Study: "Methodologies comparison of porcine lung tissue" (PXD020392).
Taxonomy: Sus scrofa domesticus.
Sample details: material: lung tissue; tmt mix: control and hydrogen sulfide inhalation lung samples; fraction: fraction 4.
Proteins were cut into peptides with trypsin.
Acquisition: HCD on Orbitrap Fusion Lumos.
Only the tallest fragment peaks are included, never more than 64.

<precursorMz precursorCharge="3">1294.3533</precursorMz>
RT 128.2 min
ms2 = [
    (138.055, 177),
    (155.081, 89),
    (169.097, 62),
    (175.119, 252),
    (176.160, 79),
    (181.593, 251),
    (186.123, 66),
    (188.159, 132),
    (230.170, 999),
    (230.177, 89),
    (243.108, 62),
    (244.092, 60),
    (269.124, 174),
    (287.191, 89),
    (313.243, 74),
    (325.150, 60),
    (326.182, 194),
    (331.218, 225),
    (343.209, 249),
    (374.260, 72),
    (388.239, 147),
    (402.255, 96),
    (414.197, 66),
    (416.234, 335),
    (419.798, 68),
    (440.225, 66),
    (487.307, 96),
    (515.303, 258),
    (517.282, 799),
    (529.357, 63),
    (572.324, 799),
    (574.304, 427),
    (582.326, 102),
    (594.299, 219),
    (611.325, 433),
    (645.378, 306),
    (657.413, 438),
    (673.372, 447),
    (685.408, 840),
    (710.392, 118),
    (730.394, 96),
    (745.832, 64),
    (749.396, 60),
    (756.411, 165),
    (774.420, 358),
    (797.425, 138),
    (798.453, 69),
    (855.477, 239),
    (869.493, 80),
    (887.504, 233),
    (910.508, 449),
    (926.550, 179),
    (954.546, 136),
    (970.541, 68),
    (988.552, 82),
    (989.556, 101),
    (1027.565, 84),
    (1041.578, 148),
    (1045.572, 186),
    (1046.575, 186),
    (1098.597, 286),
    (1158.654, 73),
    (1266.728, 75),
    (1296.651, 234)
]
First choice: (+229.16)-TADGVTLTGINQTGDQALQNK(+229.16)PSSDLSVPGNPAR
P(correct): 0.99
Modified residues: a TMT 6/10/11-plex tag on the N-terminus and a TMT 6/10/11-plex tag on K21
Elemental formula: C158[13C]8H276N46[15N]2O58
Theoretical neutral mass: 3880.0332 Da
Matched intensity: 58%
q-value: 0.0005
Residues the ladder does not order: N11-K21, P22-D25, P29-N31, P32-A33
Explained peaks: 175.119 y1; 343.209 y3; 611.325 y6; 710.392 y7; 797.425 y8; 910.508 y9; 1296.651 y13; 331.218 b1; 402.255 b2; 517.282 b3; 574.304 b4; 673.372 b5; 774.420 b6; 887.504 b7; 988.552 b8; 1045.572 b9; 1158.654 b10; 326.182 y3-NH3; 440.225 y4-NH3; 594.299 y6-NH3; 756.411 b6-H2O; 869.493 b7-H2O; 970.541 b8-H2O; 1027.565 b9-H2O; 374.260 a2; 645.378 a5; 155.081 int. PG; 169.097 int. PA; 243.108 int. NQ; 244.092 int. DQ; 269.124 int. PGN; 230.170 intact tag; 989.556 b8 iso1; 1046.575 b9 iso1